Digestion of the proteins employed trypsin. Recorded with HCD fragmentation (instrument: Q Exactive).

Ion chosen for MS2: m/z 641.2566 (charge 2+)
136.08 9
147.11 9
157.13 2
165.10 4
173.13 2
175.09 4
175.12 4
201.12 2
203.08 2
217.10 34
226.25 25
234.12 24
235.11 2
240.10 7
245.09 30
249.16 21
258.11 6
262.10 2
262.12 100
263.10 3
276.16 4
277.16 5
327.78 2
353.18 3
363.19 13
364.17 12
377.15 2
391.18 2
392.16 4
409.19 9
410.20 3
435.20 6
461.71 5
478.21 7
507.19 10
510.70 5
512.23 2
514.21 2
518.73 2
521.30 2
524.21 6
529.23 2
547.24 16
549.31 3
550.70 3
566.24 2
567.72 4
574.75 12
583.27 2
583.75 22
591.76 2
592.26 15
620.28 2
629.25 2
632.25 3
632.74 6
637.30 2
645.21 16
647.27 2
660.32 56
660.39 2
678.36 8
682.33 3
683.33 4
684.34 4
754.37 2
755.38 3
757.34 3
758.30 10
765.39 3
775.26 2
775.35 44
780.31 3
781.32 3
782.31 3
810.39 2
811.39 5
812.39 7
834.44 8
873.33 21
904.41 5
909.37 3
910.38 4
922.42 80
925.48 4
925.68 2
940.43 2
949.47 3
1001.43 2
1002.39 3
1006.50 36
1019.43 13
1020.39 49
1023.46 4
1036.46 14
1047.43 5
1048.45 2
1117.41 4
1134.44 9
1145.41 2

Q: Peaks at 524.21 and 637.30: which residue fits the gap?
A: A difference of 113.09 is observed; it matches leucine or isoleucine (L/I), residue mass 113.08.

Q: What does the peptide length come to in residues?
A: The peptide has 10 residues.

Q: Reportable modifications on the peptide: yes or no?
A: Yes. On the peptide: phosphorylation on S6.

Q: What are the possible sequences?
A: FNFDLS[Phospho]DSEK
Assignment confidence: almost certain, 99%
Other contenders: n/a

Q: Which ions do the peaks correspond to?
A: y_1 (147.11), y_2 (276.16), y_3 (363.19), y_4 (478.21), y_5 (645.21), y_6 (758.30), y_7 (873.33), y_8 (1020.39), y_8^2+ (510.70), y_9 (1134.44), y_9^2+ (567.72), b_2 (262.12), b_3 (409.19), b_4 (524.21), b_5 (637.30), y_5-98 (547.24), y_6-98 (660.32), y_7-98 (775.35), y_8-98 (922.42), y_8-98^2+ (461.71), y_9-98 (1036.46), y_9-17 (1117.41), y_9-98^2+ (518.73), b_2-17 (245.09), b_3-18 (391.18), b_3-17 (392.16), b_4-17 (507.19), b_5-17 (620.28), a_2 (234.12), p-98^2+ (592.26), p-18^2+ (632.25), p-17^2+ (632.74), FD-28 internal (235.11), FD internal (263.10), NFD internal (377.15)

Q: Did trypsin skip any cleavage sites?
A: Zero missed sites.

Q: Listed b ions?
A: b2, b3, b4 and b5.